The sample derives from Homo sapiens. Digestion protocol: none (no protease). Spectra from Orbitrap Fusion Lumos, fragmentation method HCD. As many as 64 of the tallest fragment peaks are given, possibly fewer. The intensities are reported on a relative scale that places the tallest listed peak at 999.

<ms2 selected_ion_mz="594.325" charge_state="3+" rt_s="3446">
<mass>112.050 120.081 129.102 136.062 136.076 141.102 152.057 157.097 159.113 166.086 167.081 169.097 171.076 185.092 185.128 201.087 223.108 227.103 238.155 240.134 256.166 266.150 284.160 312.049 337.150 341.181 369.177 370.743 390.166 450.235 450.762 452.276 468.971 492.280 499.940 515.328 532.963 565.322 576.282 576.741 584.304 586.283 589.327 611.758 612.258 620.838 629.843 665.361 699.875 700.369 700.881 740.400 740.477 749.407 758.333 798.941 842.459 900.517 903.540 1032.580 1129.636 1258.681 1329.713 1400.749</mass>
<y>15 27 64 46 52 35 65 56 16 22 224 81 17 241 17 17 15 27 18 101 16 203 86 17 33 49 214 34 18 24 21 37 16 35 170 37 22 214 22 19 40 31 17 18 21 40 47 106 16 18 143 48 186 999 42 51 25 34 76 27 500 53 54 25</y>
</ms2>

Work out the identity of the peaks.
y5 = 515.33, y7 +PK = 740.48, y7++ = 370.74, y8 +Y = 903.54, y8++ = 452.28, y9 +E = 1032.58, y10 +P = 1129.64, y10++ = 565.32, y11 +E = 1258.68, y11++ = 629.84, y12 +A = 1329.71, y12++ = 665.36, y13 +A = 1400.75, y13++ = 700.88, y14++ +P = 749.41, y14+++ = 499.94, y15++ +V = 798.94, y15+++ = 532.96, y16++ +S = 842.46, b2 +PS = 185.09, b3 +V = 284.16, y11-H2O++ = 620.84, y14-H2O++ = 740.40, b2-H2O = 167.08, b3-H2O = 266.15, a2 = 157.10, a3 = 256.17, int(PA-CO) = 141.10, int(PA) = 169.10, int(AE) = 201.09, int(EP) = 227.10, int(PAA) = 240.13, int(PAAE) = 369.18, int(PEY) = 390.17, immonium Y = 136.08

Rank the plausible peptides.
1. PSVPAAEPEYPKGIRAV [99%]